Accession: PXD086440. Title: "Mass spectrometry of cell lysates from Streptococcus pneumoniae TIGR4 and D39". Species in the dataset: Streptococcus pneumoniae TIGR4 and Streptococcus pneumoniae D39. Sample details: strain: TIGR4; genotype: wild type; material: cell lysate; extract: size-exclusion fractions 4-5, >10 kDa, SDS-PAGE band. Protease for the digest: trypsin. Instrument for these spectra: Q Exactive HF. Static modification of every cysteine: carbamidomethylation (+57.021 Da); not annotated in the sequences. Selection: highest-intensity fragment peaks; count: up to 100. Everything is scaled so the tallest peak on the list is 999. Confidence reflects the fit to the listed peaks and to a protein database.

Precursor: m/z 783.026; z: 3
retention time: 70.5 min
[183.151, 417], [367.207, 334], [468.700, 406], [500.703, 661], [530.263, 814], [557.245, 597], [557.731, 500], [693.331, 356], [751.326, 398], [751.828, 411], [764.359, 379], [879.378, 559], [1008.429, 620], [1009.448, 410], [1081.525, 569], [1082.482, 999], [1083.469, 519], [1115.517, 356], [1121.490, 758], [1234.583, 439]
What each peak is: 183.151 a2 | 530.263 y4 | 557.245 b9++ | 693.331 y5 | 764.359 y6 | 879.378 y7 | 1008.429 y8 | 1234.583 y10
Suggested sequence: LPM[+15.9949]VDHM[+15.9949]QEIIEDAYYGYK (prob. 0.90)
Elemental formula: C105H155N23O34S2; Matched intensity: 40%; Bond coverage: 6 of 18; Protein match: Aldehyde-alcohol dehydrogenase (adhE, A0A0H2ZM56); Species: Streptococcus pneumoniae; Measured neutral mass: 2346.056 Da; Residues the ladder does not order: L1-E9, Y16-K19